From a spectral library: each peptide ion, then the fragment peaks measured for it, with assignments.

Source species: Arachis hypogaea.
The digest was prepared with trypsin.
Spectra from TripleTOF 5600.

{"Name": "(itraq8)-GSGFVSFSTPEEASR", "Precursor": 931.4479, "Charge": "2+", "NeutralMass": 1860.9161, "masses": [141.10, 143.11, 145.11, 147.11, 163.11, 175.12, 201.18, 201.19, 203.19, 205.19, 219.19, 223.20, 227.11, 305.21, 333.19, 356.15, 362.22, 362.24, 402.22, 421.26, 431.24, 449.27, 451.31, 462.23, 506.30, 531.24, 571.31, 571.34, 625.34, 625.36, 653.33, 653.36, 653.38, 671.28, 688.32, 688.36, 724.43, 752.40, 752.43, 821.42, 839.45, 876.40, 913.45, 922.43, 922.46, 922.99, 928.52, 968.54, 986.51, 1023.45, 1023.51, 1073.58, 1110.50, 1111.56, 1156.57, 1157.54, 1174.58, 1175.61, 1209.61, 1210.59, 1356.63, 1413.64, 1757.95, 1817.88], "heights": [17, 39, 41, 26, 22, 37, 26, 43, 17, 13, 30, 13, 22, 17, 41, 28, 28, 28, 13, 18, 21, 31, 35, 41, 22, 16, 22, 13, 26, 28, 26, 57, 22, 15, 82, 19, 22, 30, 50, 28, 24, 44, 15, 17, 28, 19, 22, 15, 14, 27, 37, 18, 100, 17, 19, 13, 17, 23, 24, 24, 34, 35, 13, 50], "ann": ["", "", "", "", "", "y1+", "", "", "", "", "", "", "int(PE)", "tag ion", "y3+", "int(PEE)", "", "b1+", "", "a2+", "b2-H2O+", "b2+", "", "y4+", "b3+", "", "", "", "", "a4+", "", "b4+", "", "y6-NH3+", "y6+", "", "a5+", "", "b5+", "b6-H2O+", "b6+", "y8+", "", "", "parent-H2O++", "parent-NH3++", "", "b7-H2O+", "b7+", "y9+", "", "b8+", "y10+", "", "b9-H2O+", "", "b9+", "", "y11+", "", "y12+", "y13+", "", ""]}
Estimated confidence: 0.99

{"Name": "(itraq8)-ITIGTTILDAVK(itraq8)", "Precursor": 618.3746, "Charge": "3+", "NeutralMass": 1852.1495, "masses": [110.07, 136.07, 139.09, 141.10, 143.10, 143.11, 145.10, 147.11, 163.11, 175.12, 185.09, 201.12, 201.18, 201.20, 203.18, 205.19, 215.14, 219.18, 219.20, 221.19, 224.10, 229.12, 253.08, 255.08, 259.10, 300.16, 305.21, 323.22, 381.17, 388.25, 390.30, 418.30, 428.27, 451.30, 451.32, 475.32, 487.31, 501.32, 501.35, 505.32, 519.34, 550.37, 550.39, 574.35, 614.41, 621.43, 632.41, 632.45, 689.43, 736.44, 736.46, 772.48, 781.42, 790.48, 847.50, 849.54, 855.51, 873.51, 873.52, 873.55, 891.52, 891.55, 986.61, 1004.61], "heights": [21, 26, 20, 31, 18, 17, 23, 12, 20, 19, 12, 13, 58, 14, 21, 15, 12, 20, 29, 20, 15, 23, 15, 17, 17, 14, 26, 20, 26, 14, 19, 61, 21, 21, 100, 14, 14, 25, 17, 13, 51, 14, 24, 17, 14, 14, 35, 14, 20, 18, 25, 26, 15, 29, 20, 31, 14, 34, 25, 43, 17, 23, 16, 15], "ann": ["", "", "", "", "", "", "", "", "", "", "", "", "", "", "", "", "", "", "", "", "", "", "", "", "", "int(LDA)", "tag ion", "", "", "", "a1+", "b1+", "", "", "y1+", "", "", "b2-H2O+", "", "", "b2+", "", "y2+", "y8-NH3++", "b3-H2O+", "y3+", "b3+", "", "b4+", "y4+", "", "b5-H2O+", "", "b5+", "", "y5+", "", "", "b6-H2O+", "", "", "b6+", "b7-H2O+", "b7+"]}
Estimated confidence: 0.99